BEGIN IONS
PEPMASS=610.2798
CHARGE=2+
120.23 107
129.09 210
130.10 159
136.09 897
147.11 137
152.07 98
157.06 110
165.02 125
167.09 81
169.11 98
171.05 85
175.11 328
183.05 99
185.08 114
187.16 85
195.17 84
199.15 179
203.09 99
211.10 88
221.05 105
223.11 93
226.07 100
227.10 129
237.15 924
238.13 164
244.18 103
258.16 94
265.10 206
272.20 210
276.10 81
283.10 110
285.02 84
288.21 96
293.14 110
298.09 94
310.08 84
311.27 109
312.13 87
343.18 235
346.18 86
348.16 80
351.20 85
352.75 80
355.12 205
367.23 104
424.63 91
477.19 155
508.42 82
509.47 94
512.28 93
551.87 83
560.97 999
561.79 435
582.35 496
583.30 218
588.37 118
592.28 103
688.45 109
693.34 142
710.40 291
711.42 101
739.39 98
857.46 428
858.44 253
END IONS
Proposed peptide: TYFQGS(ph)LPAR
Match confidence: almost certain, 98%
PTMs: phosphorylation on S6 | Chemical formula: C52H79N14O18P | Precursor error: +1.3 ppm | Species: Mus musculus | Measured neutral mass: 1218.545 Da | Residues the ladder does not order: T1-Y2, F3-L7, P8-A9
Labelled peaks: 120.23 = F immonium; 136.09 = Y immonium; 157.06 = y1-H2O; 175.11 = y1; 237.15 = a2; 265.10 = b2; 343.18 = y3; 512.28 = a4; 560.97 = parent-H3PO4++; 582.35 = y6-H3PO4; 583.30 = y6-H3PO4 13C; 710.40 = y7-H3PO4; 711.42 = y7-H3PO4 13C; 857.46 = y8-H3PO4; 858.44 = y8-H3PO4 13C

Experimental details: The material is from Mus musculus. The spectra were recorded on Orbitrap Fusion Lumos. Fragment m/z values are accurate only to about 0.5.